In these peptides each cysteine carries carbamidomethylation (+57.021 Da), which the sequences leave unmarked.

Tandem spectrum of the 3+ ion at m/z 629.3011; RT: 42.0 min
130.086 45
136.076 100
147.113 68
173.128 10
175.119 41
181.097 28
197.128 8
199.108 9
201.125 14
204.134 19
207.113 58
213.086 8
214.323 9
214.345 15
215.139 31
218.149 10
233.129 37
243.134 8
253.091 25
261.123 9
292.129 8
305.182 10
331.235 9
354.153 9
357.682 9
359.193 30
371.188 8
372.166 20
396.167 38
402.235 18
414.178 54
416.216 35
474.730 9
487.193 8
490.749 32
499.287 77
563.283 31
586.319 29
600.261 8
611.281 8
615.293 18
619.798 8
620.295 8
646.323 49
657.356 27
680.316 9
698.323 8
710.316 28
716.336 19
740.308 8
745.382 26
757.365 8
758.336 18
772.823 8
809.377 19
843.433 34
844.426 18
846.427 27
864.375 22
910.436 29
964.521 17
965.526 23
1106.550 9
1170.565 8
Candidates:
#1 SFHDKTPYTVM(+15.99)FGPDK, probability 0.99
Mods: oxidation on M11; Calculated monoisotopic mass: 1884.8716 Da; Mass error: +5.2 ppm; Explained intensity: 41%; Bond coverage: 11 of 15; Precursor neutral mass: 1884.881 Da
Peaks accounted for: 130.086 is y1-NH3+, 136.076 is Y immonium, 147.113 is y1+, 207.113 is a2+, 354.153 is b3-H2O+, 359.193 is y3+, 372.166 is b3+, 416.216 is y4+, 487.193 is b4+, 563.283 is y5+, 615.293 is b5+, 646.323 is y6-CH4SO+, 698.323 is b6-H2O+, 710.316 is y6+, 716.336 is b6+, 809.377 is y7+, 910.436 is y8+, 1106.550 is y10-CH4SO+, 1170.565 is y10+

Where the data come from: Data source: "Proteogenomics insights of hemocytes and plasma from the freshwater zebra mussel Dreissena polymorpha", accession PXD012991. Sample from Dreissena polymorpha. The enzyme used for digestion was trypsin. Acquisition instrument: Q Exactive.